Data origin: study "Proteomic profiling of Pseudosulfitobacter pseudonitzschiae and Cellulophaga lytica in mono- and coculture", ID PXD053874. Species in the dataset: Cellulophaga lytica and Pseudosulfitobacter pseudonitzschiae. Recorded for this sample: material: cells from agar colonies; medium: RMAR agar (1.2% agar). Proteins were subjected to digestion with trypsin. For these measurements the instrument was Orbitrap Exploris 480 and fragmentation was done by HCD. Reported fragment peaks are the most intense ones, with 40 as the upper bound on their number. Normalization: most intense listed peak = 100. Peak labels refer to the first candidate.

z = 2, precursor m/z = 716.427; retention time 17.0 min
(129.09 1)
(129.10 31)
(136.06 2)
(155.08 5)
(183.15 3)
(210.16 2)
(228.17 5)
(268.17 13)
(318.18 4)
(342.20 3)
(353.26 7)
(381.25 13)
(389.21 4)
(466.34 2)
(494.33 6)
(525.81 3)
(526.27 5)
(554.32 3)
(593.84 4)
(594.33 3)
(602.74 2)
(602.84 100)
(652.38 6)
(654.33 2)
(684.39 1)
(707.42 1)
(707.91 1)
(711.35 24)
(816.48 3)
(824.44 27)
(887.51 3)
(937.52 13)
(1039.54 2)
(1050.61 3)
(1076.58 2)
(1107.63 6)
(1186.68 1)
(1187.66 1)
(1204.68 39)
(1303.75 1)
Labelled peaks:
* 602.84 = y13++
* 1204.68 = y13
* 129.10 = y1-H2O
* 824.44 = y9
* 711.35 = y8
* 268.17 = internal-PGL
* 381.25 = b8-NH3++
* 937.52 = y10
* 1107.63 = y12
* 652.38 = y14++
* 494.33 = internal-PGLII
* 228.17 = b2
* 155.08 = internal-PG
* 526.27 = y6
* 389.21 = y5
* 318.18 = y4
* 554.32 = y12++
* 525.81 = y11++
* 594.33 = y13-NH3++
* 1050.61 = y11
* 654.33 = y7
* 210.16 = b2-H2O
* 1303.75 = y14
* 1187.66 = y13-NH3
* 707.42 = p-H2O++
* 707.91 = p-NH3++
Top hit: KVPGLIIGQHAGGGK 0.99
Formula: C64H110N20O17 | Calculated mass: 1430.8358 Da | Matched intensity: 90% | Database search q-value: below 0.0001 | Measured neutral mass: 1430.839 Da | Residues the ladder does not order: G12-K15